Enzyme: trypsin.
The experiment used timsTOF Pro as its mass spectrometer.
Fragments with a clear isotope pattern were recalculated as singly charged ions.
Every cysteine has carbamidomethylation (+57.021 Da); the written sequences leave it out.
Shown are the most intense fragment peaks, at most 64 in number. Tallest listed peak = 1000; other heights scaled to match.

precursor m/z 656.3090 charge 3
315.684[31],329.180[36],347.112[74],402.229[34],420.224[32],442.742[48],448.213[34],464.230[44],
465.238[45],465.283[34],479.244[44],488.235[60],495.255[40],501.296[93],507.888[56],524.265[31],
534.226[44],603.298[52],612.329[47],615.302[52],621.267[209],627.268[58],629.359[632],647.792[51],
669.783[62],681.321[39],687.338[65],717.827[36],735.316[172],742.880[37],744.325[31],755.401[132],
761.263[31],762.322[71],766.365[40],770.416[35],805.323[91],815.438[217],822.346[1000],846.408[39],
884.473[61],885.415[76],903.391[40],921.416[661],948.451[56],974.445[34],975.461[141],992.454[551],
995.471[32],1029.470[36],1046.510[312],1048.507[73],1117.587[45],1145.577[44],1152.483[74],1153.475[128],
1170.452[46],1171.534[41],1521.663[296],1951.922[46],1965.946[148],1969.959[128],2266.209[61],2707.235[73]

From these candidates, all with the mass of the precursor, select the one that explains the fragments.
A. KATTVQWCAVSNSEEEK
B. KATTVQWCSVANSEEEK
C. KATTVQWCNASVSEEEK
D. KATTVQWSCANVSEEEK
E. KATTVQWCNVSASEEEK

A.

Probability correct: 0.99
Annotation:
| m/z | ion |
|---|---|
| 329.180 | internal TVQ |
| 402.229 | b4 |
| 488.235 | b8++ |
| 501.296 | b5 |
| 612.329 | b6-NH3 |
| 621.267 | y5 |
| 629.359 | b6 |
| 669.783 | y11++ |
| 735.316 | y6 |
| 805.323 | y7-NH3 |
| 815.438 | b7 |
| 822.346 | y7 |
| 903.391 | y8-H2O |
| 921.416 | y8 |
| 974.445 | y9-H2O |
| 975.461 | b8 |
| 992.454 | y9 |
| 1029.470 | b9-NH3 |
| 1046.510 | b9 |
| 1145.577 | b10 |
| 1152.483 | y10 |